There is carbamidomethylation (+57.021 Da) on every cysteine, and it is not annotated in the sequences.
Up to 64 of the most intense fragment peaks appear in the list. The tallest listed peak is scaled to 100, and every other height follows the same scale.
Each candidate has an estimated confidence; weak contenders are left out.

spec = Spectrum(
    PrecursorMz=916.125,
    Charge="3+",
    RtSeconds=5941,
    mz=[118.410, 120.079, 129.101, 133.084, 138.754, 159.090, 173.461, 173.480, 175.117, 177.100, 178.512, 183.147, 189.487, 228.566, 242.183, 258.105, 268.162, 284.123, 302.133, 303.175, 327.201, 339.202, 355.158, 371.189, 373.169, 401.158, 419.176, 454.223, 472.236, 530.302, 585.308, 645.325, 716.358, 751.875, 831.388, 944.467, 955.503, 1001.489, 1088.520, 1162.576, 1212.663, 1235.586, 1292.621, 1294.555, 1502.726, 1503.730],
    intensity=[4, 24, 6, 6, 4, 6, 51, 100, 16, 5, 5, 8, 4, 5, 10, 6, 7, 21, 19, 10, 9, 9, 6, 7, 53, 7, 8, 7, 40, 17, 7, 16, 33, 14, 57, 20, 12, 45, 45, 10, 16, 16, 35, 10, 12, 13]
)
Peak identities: 175.117 = y1 +R | 303.175 = y2 +Q | 530.302 = y4 +NL | 645.325 = y5 +D | 716.358 = y6 +A | 831.388 = y7 +D | 944.467 = y8 +L | 1001.489 = y9 +G | 1088.520 = y10 +S | 1235.586 = y11 +F | 1292.621 = y12 +G | 1502.726 = y14 +PL | 751.875 = y14^2 | 302.133 = b3 +DSV | 373.169 = b4 +A | 472.236 = b5 +V | 955.503 = b9 | 284.123 = b3-H2O | 355.158 = b4-H2O | 454.223 = b5-H2O | 258.105 = int. EQ | 268.162 = int. PLG | 371.189 = int. IEQ | 120.079 = imm. F | 1503.730 = y14 M+1
Assignment: DSVAVIEQLSDSPLGFSGLDADNLQR
Probability correct: 99%
Other candidates: none found
PTMs: none; Molecular formula: C117H188N32O44; Share of listed intensity explained: 66%; Measured neutral mass: 2745.353 Da

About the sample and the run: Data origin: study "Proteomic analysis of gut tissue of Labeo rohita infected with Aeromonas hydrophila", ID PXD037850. The specimen is from Labeo rohita. Recorded for this sample: material: intestine tissue; treatment: vehicle (PBS injection); time: 48 hours post infection. Digestion of the proteins employed trypsin. Which instrument and fragmentation? Orbitrap Fusion and HCD.